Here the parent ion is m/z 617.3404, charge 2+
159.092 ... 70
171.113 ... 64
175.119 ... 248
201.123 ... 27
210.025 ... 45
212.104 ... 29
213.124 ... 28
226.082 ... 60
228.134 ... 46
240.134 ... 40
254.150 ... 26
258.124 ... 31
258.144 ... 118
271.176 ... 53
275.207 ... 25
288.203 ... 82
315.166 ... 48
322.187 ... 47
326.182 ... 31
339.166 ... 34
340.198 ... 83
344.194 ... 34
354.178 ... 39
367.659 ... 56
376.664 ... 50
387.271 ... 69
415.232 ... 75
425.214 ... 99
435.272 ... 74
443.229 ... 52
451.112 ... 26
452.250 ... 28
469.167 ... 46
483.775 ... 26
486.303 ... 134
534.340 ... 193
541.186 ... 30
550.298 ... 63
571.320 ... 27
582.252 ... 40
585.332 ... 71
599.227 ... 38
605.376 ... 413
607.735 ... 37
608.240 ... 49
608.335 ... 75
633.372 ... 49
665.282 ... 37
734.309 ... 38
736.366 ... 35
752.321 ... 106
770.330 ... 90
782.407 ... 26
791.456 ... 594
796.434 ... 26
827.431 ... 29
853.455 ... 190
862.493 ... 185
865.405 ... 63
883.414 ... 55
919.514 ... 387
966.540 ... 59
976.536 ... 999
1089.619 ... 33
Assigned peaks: 175.12 -> y1, 288.20 -> y2, 387.27 -> y3, 534.34 -> y4, 605.38 -> y5, 791.46 -> y6, 862.49 -> y7, 919.51 -> y8, 976.54 -> y9, 1089.62 -> y10, 258.14 -> b3, 315.17 -> b4, 443.23 -> b6, 271.18 -> y2-17, 240.13 -> b3-18, 354.18 -> b5-18, 425.21 -> b6-18, 415.23 -> a6, 608.34 -> parent-18^2, 171.11 -> internal GL, 228.13 -> internal GLG, 258.12 -> internal AW, 159.09 -> imm W
Best candidate: SGLGGAWAFVLR, probability 99%
Calculated monoisotopic mass: 1232.6666 Da; Share of listed intensity explained: 66%; Cleavages seen: 10 of 11; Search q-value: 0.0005; From protein: Serine-protein kinase ATM (ATM, Q13315); Position in protein: 1455-1466; Protein's organism: Homo sapiens; Order taken from the database: S1-G2

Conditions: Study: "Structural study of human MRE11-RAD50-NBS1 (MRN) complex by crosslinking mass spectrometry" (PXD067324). The biological source of the sample is Homo sapiens. Recorded for this sample: material: purified recombinant MRN complex with ATM and DNA; strain: Expi293F (expression host); treatment: BS3 crosslinking with 80 bp dsDNA, ATP and ATM; extract: in-gel trypsin digest. Digested with trypsin. These spectra were measured on Orbitrap Exploris 480. Multiply charged fragments may be listed at their singly charged m/z, since the data were charge-deconvoluted.